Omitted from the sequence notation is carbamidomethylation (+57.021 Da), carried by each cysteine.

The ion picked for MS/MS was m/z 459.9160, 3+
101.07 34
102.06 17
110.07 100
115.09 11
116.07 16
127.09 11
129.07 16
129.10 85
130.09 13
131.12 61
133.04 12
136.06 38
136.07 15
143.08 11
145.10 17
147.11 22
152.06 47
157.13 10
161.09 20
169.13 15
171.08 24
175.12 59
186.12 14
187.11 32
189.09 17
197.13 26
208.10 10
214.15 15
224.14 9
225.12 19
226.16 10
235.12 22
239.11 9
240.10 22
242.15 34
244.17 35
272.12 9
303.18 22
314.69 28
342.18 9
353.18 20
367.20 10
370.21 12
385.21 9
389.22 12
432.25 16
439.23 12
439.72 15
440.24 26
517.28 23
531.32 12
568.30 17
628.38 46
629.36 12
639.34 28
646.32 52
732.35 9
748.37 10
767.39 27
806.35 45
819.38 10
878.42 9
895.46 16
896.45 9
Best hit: LQQLQQAQHQR (99%)
Formula: C57H96N22O18 | Calculated mass: 1376.7273 Da | Matched intensity: 32% | Backbone bonds with an ion: 9 of 10 | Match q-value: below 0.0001 | Protein's organism: Neurospora crassa | Order not shown by the fragments: L1-Q2
Fragment assignments:
101.07 34 imm. Q
102.06 17 ?
110.07 100 imm. H
115.09 11 ?
116.07 16 ?
127.09 11 ?
129.07 16 ?
129.10 85 ?
130.09 13 ?
131.12 61 ?
133.04 12 ?
136.06 38 ?
136.07 15 ?
143.08 11 ?
145.10 17 ?
147.11 22 ?
152.06 47 ?
157.13 10 ?
161.09 20 ?
169.13 15 ?
171.08 24 ?
175.12 59 y1
186.12 14 ?
187.11 32 ?
189.09 17 ?
197.13 26 ?
208.10 10 ?
214.15 15 a2
224.14 9 b2-H2O
225.12 19 b2-NH3
226.16 10 ?
235.12 22 ?
239.11 9 ?
240.10 22 ?
242.15 34 b2
244.17 35 ?
272.12 9 ?
303.18 22 y2
314.69 28 ?
342.18 9 ?
353.18 20 b3-NH3
367.20 10 ?
370.21 12 b3
385.21 9 ?
389.22 12 ?
432.25 16 ?
439.23 12 ?
439.72 15 y7-NH3++
440.24 26 y3
517.28 23 ?
531.32 12 ?
568.30 17 y4
628.38 46 ?
629.36 12 ?
639.34 28 y5
646.32 52 ?
732.35 9 ?
748.37 10 ?
767.39 27 y6
806.35 45 ?
819.38 10 ?
878.42 9 y7-NH3
895.46 16 y7
896.45 9 ?

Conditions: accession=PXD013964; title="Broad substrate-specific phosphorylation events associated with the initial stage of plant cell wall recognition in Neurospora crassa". The specimen is from Neurospora crassa. Sample conditions: strain: FGSC 2489; genotype: wild type; medium: Vogel's salts, pre-grown on 2% sucrose; treatment: cellobiose; dose: 0.5%; time: 2 minute. Digestion enzyme: trypsin. Acquisition was done on Q Exactive.